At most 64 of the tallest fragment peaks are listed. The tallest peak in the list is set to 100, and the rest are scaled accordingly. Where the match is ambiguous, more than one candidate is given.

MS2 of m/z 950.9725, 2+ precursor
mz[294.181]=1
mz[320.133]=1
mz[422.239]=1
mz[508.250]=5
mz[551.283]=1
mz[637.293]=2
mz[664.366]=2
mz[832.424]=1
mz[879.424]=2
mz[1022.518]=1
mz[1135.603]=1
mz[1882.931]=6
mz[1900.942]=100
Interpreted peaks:
y2: 294.181
y3: 422.239
y4: 551.283
y5: 664.366
y8: 1022.518
y9: 1135.603
b5: 508.250
b6: 637.293
b8: 879.424
b3-H2O: 320.133
Candidates, best first: {"HAQ(+0.98)AVEELTEQLEQFK": "85%", "none of these": "15%"}
Mods: deamidation on Q3; Precursor mass error: +4.7 ppm; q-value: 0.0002; Protein match: Myosin-11 (MYH11, P35749); Position in protein: 1201-1216; Protein's organism: Homo sapiens

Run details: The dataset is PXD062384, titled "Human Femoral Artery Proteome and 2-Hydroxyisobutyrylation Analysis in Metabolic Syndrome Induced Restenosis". Sampled organism(s): Homo sapiens. Peptides were generated by digestion with trypsin. MS/MS acquired on timsTOF Pro. The software merged each recognised isotope cluster into one peak at charge 1.